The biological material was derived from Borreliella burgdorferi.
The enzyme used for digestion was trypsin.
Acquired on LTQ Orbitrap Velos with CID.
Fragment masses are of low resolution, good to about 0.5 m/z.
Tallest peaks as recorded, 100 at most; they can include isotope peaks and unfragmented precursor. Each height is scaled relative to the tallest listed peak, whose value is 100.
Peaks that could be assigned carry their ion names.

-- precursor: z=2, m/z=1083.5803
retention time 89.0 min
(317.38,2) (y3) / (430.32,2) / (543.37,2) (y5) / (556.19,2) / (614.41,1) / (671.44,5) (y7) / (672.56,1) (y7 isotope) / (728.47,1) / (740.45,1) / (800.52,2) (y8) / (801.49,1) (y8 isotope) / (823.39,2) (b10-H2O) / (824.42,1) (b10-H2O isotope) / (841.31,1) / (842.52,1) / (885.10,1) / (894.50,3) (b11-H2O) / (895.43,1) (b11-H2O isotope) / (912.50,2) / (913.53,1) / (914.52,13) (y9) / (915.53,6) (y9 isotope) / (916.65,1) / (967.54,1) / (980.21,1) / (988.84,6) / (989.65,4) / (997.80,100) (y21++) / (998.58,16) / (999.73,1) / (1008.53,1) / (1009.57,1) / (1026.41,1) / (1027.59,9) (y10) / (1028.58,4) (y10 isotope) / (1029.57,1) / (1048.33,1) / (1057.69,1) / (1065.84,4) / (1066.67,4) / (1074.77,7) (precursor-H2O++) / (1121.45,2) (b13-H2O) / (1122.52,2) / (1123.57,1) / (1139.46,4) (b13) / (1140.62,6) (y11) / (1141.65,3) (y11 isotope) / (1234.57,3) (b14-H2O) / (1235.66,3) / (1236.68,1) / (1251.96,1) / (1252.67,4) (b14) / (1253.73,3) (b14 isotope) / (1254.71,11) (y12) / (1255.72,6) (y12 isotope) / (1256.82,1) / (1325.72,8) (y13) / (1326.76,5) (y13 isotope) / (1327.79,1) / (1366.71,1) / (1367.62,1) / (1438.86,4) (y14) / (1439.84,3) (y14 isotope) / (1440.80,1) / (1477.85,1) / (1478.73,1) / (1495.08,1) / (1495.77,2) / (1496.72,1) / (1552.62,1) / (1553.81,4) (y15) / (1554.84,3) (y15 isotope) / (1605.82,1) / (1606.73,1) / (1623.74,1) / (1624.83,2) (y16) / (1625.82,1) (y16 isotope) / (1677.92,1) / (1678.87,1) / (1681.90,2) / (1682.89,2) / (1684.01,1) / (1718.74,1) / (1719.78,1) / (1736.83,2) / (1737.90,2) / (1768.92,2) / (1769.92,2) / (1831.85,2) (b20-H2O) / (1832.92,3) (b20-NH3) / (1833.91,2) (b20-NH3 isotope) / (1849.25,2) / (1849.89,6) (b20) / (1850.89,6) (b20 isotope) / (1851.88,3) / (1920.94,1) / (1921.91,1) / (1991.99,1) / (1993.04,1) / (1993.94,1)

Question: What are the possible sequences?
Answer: ATPGASGADLANLINEGALIAAR
Probability: 99%